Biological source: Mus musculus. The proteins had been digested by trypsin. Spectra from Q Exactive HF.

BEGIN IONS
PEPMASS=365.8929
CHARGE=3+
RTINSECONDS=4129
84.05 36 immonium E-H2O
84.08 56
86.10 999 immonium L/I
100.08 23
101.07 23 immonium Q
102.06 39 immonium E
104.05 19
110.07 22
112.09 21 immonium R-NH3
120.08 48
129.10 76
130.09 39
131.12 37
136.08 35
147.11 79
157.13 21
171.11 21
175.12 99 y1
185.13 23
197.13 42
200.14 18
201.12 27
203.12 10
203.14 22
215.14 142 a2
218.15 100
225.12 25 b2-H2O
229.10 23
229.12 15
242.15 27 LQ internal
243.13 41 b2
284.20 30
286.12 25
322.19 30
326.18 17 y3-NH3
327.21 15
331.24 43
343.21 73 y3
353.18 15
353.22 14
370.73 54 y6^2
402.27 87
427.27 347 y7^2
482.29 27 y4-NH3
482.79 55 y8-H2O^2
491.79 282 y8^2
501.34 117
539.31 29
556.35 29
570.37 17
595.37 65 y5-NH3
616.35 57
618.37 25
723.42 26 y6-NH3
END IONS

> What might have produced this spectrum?
LELQLRPAR (near certain)